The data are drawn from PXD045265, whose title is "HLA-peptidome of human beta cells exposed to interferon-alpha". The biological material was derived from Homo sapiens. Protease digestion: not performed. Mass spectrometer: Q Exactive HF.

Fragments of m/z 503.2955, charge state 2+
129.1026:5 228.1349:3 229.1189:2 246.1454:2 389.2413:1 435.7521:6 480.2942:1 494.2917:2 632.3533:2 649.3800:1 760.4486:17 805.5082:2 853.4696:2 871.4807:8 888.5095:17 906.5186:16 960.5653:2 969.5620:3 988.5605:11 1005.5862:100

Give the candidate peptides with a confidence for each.
AERKFKQV
Certainty: very high

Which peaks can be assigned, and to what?
precursor (1005.5862) | b(7) (888.5095) | b(6) (760.4486) | b(7)-NH3 (871.4807) | b(7)-H2O^2+ (435.7521) | y(2)-H2O (228.1349) | y(2)-NH3 (229.1189) | y(6) (805.5082) | precursor-H2O^2+ (494.2917) | b(5) (632.3533) | y(2) (246.1454)